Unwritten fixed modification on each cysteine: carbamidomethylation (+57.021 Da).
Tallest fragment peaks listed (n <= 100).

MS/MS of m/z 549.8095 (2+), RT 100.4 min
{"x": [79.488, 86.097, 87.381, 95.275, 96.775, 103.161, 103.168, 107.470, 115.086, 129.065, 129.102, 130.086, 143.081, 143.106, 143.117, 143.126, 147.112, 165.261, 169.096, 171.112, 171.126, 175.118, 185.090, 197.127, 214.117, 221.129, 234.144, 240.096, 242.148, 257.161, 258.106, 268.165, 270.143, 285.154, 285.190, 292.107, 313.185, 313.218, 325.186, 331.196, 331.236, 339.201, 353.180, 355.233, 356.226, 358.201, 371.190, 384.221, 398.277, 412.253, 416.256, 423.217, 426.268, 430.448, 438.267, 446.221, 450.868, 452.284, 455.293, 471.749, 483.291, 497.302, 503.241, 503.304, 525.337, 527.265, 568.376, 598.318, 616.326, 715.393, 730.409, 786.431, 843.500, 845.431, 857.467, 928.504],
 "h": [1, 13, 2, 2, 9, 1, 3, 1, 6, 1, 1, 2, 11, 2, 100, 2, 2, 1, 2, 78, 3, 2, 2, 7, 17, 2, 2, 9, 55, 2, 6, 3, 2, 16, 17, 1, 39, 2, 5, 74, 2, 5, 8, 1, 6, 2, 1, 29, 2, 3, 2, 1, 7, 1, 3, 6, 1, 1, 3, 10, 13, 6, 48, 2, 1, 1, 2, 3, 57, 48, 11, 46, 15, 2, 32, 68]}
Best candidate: AVAAAVLGDPSK [near certain]
Formula: C48H83N13O16 | Share of listed intensity explained: 82% | Backbone bonds with an ion: 10 of 11 | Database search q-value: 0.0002 | Neutral mass: 1097.604 Da | Order not shown by the fragments: A1-V2
Marked peaks:
- y1 +K, 147.112
- y2 +S, 234.144
- y3 +P, 331.196
- y4 +D, 446.221
- y5 +G, 503.241
- y6 +L, 616.326
- y7 +V, 715.393
- y7^2, 358.201
- y8 +A, 786.431
- y9 +A, 857.467
- y10 +A, 928.504
- b2 +AV, 171.112
- b3 +A, 242.148
- b4 +A, 313.185
- b5 +A, 384.221
- b6 +V, 483.291
- y1-H2O, 129.102
- y1-NH3, 130.086
- y6-H2O, 598.318
- a2, 143.117
- a4, 285.190
- a5, 356.226
- a6, 455.293
- AA-CO internal, 115.086
- AA internal, 143.081
- PS internal, 185.090
- AAA internal, 214.117
- AAVL internal, 355.233
- immonium L/I, 86.097

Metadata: Protein digestion was performed with trypsin. For these measurements the instrument was Q Exactive and fragmentation was done by HCD.